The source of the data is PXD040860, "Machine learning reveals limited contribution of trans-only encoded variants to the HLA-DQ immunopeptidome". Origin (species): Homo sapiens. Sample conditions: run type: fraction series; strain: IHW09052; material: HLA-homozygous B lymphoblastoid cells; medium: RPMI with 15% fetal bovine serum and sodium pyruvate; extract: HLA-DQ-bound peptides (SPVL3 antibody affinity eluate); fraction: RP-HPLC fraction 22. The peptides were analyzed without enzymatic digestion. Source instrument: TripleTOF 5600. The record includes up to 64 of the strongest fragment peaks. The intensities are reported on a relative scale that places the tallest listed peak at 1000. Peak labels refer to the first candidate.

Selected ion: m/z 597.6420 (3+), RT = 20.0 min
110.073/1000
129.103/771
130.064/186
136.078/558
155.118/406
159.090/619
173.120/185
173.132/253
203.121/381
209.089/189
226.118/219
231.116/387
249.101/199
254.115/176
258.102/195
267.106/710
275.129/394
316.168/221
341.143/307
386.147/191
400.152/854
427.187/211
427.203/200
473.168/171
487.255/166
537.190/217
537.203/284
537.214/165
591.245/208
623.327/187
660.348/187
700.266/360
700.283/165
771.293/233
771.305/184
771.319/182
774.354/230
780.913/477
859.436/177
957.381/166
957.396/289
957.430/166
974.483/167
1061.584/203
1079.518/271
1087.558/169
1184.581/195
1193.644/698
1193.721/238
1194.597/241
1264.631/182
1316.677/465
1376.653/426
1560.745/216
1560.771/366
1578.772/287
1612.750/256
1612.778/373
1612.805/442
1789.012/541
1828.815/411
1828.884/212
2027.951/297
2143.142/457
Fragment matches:
y_1-18	129.103
y_15^2+	780.913
b_2	231.116
a_2	203.121
y_12^2+	623.327
y_10	1087.558
y_9	974.483
Peptide candidates:
1. VMALMASLDAEKAQGQK (probable)
Precursor error: -1.4 ppm | Protein: Bone marrow stromal antigen 2 (BST2, Q10589) | Residues: 95-111 | Species: Homo sapiens | Neutral mass: 1789.904 Da | Stretches of unproven order: V1-M2, A3-M5, A6-S7, D9-K17